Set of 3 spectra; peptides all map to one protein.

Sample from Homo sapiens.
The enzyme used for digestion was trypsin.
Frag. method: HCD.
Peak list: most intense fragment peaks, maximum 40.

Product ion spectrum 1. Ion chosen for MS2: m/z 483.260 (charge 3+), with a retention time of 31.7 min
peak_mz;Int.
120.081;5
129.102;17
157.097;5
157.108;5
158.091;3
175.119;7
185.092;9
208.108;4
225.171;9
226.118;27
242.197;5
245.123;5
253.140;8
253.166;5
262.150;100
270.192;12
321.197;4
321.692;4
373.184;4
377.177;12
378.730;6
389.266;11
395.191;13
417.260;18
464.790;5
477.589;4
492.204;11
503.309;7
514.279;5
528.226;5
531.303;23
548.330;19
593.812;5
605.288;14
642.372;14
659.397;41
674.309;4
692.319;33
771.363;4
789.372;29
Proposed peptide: RLFNKPSIDDSR
Match confidence: very strong, 99%
Close rivals: none
Peak identities:
| m/z | ion |
|---|---|
| 120.08 | imm. F |
| 157.10 | int PS-CO |
| 157.11 | y1-H2O |
| 158.09 | y1-NH3 |
| 175.12 | y1 |
| 185.09 | int PS |
| 242.20 | a2 |
| 245.12 | y2-NH3 |
| 253.17 | b2-NH3 |
| 262.15 | y2 |
| 270.19 | b2 |
| 321.20 | b5-H2O^2 |
| 321.69 | b5-NH3^2 |
| 377.18 | y3 |
| 378.73 | b6^2 |
| 389.27 | a3 |
| 395.19 | y7^2 |
| 417.26 | b3 |
| 492.20 | y4 |
| 503.31 | a4 |
| 514.28 | b4-NH3 |
| 528.23 | int PSIDD |
| 531.30 | b4 |
| 593.81 | b10^2 |
| 605.29 | y5 |
| 642.37 | b5-NH3 |
| 659.40 | b5 |
| 674.31 | y6-H2O |
| 692.32 | y6 |
| 771.36 | y7-H2O |
| 789.37 | y7 |

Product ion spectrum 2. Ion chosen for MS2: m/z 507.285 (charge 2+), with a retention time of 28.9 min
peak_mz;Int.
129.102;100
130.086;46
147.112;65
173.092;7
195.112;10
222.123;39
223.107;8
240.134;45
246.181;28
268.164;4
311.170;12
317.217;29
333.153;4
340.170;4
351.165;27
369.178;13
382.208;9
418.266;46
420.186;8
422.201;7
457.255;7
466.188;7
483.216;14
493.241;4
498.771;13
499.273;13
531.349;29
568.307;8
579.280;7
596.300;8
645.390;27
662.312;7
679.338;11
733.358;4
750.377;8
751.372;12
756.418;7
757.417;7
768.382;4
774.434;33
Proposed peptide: [Gln->pyro-Glu]-QKENLTAVK
Match confidence: very strong, 99%
Close rivals: none
Peak identities:
| m/z | ion |
|---|---|
| 129.10 | y1-H2O |
| 130.09 | y1-NH3 |
| 147.11 | y1 |
| 173.09 | int TA |
| 222.12 | b2-H2O |
| 223.11 | b2-NH3 |
| 240.13 | b2 |
| 246.18 | y2 |
| 317.22 | y3 |
| 340.17 | b6-H2O^2 |
| 351.17 | b3-H2O |
| 369.18 | b3 |
| 418.27 | y4 |
| 466.19 | b4-NH3 |
| 483.22 | b4 |
| 498.77 | parent-NH3^2 |
| 499.27 | parent-NH3^2 iso1 |
| 531.35 | y5 |
| 568.31 | a5 |
| 579.28 | b5-NH3 |
| 596.30 | b5 |
| 645.39 | y6 |
| 679.34 | b6-H2O |
| 750.38 | b7-H2O |
| 756.42 | y7-H2O |
| 757.42 | y7-NH3 |
| 768.38 | b7 |
| 774.43 | y7 |

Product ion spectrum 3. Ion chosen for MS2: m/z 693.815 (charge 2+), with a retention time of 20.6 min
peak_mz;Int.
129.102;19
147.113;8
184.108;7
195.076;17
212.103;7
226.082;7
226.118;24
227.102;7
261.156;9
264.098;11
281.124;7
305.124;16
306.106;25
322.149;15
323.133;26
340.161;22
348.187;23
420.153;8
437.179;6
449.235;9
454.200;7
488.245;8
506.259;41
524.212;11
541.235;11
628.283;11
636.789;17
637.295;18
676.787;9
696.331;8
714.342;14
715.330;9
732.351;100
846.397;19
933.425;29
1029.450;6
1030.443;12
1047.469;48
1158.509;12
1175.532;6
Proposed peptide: NPQNSNPEGTSNK
Match confidence: very strong, 99%
Close rivals: none
Peak identities:
| m/z | ion |
|---|---|
| 129.10 | y1-H2O |
| 147.11 | y1 |
| 184.11 | a2 |
| 195.08 | b2-NH3 |
| 212.10 | b2 |
| 226.12 | int PQ |
| 227.10 | int PE |
| 261.16 | y2 |
| 322.15 | b3-H2O |
| 323.13 | b3-NH3 |
| 340.16 | b3 |
| 348.19 | y3 |
| 437.18 | b4-NH3 |
| 449.24 | y4 |
| 454.20 | b4 |
| 488.25 | y5-H2O |
| 506.26 | y5 |
| 524.21 | b5-NH3 |
| 541.24 | b5 |
| 628.28 | y12-NH3^2 |
| 636.79 | y12^2 |
| 637.30 | y12^2 iso1 |
| 714.34 | y7-H2O |
| 715.33 | y7-NH3 |
| 732.35 | y7 |
| 846.40 | y8 |
| 933.43 | y9 |
| 1029.45 | y10-H2O |
| 1030.44 | y10-NH3 |
| 1047.47 | y10 |
| 1158.51 | y11-NH3 |
| 1175.53 | y11 |

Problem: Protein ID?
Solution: Putative ankyrin repeat domain-containing protein 26-like protein (ANKRD26P1, Q6NSI1).

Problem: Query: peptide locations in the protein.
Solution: QKENLTAVK (204-212), NPQNSNPEGTSNK (231-243), RLFNKPSIDDSR (266-277).

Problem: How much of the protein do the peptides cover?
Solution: 34 of 321 residues, which is 11%.